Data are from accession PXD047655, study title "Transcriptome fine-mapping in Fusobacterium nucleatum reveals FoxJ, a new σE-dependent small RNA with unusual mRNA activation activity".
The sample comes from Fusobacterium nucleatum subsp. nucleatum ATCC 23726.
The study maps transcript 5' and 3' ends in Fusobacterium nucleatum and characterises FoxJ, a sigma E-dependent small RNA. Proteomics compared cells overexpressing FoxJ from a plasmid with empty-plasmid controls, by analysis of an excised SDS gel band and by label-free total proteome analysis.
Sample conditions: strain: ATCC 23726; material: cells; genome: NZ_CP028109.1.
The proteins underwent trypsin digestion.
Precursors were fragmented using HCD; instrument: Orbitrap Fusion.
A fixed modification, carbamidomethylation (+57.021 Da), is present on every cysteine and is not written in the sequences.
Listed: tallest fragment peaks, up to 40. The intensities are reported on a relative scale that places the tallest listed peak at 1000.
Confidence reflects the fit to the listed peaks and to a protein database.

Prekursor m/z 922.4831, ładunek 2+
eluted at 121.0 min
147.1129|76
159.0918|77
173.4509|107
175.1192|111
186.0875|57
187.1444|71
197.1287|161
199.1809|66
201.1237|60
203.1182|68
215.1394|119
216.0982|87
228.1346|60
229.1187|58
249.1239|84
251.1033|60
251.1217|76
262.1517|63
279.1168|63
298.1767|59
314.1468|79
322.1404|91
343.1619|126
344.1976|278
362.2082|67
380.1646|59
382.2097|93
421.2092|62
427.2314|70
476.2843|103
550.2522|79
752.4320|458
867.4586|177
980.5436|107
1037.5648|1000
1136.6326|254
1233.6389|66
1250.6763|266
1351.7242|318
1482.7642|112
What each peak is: y1 = 175.1192, y2 = 262.1517, y4 = 476.2843, y6 = 752.4320, y7 = 867.4586, y8 = 980.5436, y9 = 1037.5648, y10 = 1136.6326, y11 = 1250.6763, y12 = 1351.7242, y13 = 1482.7642, b2 = 215.1394, b3 = 362.2082, y11-NH3 = 1233.6389, b2-H2O = 197.1287, b3-H2O = 344.1976, a2 = 187.1444, LS internal = 201.1237, TN internal = 216.0982, LD internal = 229.1187, TF internal = 249.1239, FM-CO internal = 251.1217, FM internal = 279.1168, TFM internal = 380.1646
Likeliest peptide: LTFMTNVGLDYLTLSR - very strong
Mass error: -1.8 ppm; Explained intensity: 77%; Cleavages seen: 12 of 15; Source protein: UvrABC system protein A (uvrA, D5RCJ7); Residues: 485-500; Species: Fusobacterium nucleatum; Precursor neutral mass: 1842.952 Da; Residues whose order the peaks leave open: L1-T2, Y11-L12, T13-L14